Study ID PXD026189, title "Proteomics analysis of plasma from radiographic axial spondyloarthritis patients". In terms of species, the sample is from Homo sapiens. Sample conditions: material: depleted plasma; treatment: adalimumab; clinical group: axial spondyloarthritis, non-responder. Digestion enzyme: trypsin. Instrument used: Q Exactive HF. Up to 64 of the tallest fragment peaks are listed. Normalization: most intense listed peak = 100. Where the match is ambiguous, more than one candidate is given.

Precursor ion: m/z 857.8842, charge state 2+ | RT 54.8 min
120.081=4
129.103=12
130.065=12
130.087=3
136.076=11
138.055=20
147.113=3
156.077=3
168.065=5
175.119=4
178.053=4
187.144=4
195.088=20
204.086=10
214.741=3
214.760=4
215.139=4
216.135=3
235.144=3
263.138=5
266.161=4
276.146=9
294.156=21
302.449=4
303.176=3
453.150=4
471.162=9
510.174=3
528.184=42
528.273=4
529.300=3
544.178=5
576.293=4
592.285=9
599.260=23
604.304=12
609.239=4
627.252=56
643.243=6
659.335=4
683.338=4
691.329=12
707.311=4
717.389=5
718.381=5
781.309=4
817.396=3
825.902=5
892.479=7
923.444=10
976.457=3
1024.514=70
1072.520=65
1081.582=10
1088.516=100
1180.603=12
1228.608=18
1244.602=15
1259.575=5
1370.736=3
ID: DW[Dioxidation]HGVPGQVDAAM[Oxidation]AGR (85%)
Modifications: dioxidation on W2 and oxidation on M13
Mass error: +0.5 ppm
Share of listed intensity explained: 54%
Bond coverage: 8 of 15
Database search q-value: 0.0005
Protein: Vitronectin (VTN, P04004)
Location: 338-353
Taxon: Homo sapiens
Precursor neutral mass: 1713.754 Da
Residues whose order the peaks leave open: D1-W2, P6-V9, A11-M13, A14-G15
What each peak is: 175.119 y1, 294.156 internal-HGV, 303.176 y3, 453.150 b3-H2O, 471.162 b3, 510.174 b4-H2O, 528.184 b4, 592.285 y6, 599.260 a5, 609.239 b5-H2O, 627.252 b5, 659.335 y14-CH4SO^2, 691.329 y14^2, 707.311 y7, 1024.514 y11-CH4SO, 1088.516 y11, 1180.603 y13-CH4SO, 1244.602 y13